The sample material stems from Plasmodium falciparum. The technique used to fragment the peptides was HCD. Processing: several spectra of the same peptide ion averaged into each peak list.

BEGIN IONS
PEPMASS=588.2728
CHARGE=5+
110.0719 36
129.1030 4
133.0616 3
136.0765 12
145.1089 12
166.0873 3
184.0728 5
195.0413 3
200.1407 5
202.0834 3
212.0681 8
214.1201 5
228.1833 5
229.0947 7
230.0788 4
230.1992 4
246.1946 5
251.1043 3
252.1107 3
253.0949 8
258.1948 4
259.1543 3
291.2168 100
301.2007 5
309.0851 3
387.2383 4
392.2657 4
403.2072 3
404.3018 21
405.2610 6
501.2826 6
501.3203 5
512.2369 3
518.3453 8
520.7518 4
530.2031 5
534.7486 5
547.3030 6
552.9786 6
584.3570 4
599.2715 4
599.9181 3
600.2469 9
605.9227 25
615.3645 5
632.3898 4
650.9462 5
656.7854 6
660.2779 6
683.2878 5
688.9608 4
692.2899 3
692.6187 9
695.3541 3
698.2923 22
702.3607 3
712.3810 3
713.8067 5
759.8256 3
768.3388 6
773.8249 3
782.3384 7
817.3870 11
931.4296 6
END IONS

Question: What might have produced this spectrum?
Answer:
#1 (itraq4)-LENSNDNHEDNHHDYNVNNNIK(itraq4) | confident

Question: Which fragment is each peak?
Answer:
291.2168,y1
404.3018,y2
518.3453,y3
632.3898,y4
258.1948,b1
387.2383,b2
501.2826,b3
702.3607,b5
817.3870,b6
931.4296,b7
534.7486,b8++
599.2715,b9++
656.7854,b10++
713.8067,b11++
782.3384,b12++
605.9227,b14+++
660.2779,b15+++
698.2923,b16+++
501.3203,y3-NH3
615.3645,y4-NH3
773.8249,b12-NH3++
230.1992,a1
184.0728,NS-H2O internal
202.0834,NS internal
214.1201,NV internal
229.0947,NN internal
230.0788,ND internal
252.1107,NH internal
253.0949,HD internal
530.2031,HDYN internal
110.0719,Imm-H
136.0765,Imm-Y
145.1089,cleaved tag